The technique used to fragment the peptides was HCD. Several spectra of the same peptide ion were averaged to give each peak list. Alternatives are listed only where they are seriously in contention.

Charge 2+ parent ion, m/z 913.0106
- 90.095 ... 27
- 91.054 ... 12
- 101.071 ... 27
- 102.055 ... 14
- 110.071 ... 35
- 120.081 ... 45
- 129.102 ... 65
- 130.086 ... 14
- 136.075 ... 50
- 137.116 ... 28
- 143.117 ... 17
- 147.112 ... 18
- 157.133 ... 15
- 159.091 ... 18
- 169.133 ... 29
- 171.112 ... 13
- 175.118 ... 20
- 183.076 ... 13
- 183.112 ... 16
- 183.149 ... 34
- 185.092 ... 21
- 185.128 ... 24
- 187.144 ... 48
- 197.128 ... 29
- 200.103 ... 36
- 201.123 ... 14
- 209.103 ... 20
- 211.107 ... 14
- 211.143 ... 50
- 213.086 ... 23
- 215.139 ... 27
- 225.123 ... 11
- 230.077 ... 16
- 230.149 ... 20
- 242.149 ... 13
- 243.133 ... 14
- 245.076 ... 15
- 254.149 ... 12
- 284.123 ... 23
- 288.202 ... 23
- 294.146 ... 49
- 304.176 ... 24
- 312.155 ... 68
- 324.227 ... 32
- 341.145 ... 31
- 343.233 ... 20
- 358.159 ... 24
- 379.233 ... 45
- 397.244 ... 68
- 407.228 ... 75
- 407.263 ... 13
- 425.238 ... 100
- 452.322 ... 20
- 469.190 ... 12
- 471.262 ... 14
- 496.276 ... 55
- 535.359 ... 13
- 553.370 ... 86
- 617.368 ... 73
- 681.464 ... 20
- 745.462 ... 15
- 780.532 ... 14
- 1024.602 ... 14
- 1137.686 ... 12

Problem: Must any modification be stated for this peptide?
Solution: Yes. Present: cyclisation to pyroglutamate on Q1 and oxidation on M15.

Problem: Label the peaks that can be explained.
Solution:
- y1, 147.112
- y2, 294.146
- y3, 407.228
- y5, 617.368
- y6, 745.462
- b2, 211.107
- b3, 312.155
- b4, 425.238
- b5, 496.276
- y1-H2O, 129.102
- y1-NH3, 130.086
- y2-CH4SO, 230.149
- y3-CH4SO, 343.233
- y5-CH4SO, 553.370
- y6-CH4SO, 681.464
- y7-CH4SO, 780.532
- y9-CH4SO, 1024.602
- y10-CH4SO, 1137.686
- a2, 183.112
- a4, 397.244
- internal PLL, 324.227
- internal LED, 358.159
- internal KPLL, 452.322
- internal PLLM(ox), 471.262
- immonium Q, 101.071
- immonium E, 102.055

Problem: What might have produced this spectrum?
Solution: Q(pyro)VTIAQLEDVKPLLM(ox)K (confident, 99%)

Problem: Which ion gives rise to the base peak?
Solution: m/z 425.238, ion b4, the first 4 residues (QVTI), charge 1+.

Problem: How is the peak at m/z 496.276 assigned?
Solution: The ion b5 accounts for m/z 496.276: the first 5 residues (QVTIA), charge 1+.

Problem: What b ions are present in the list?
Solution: b2, b3, b4 and b5.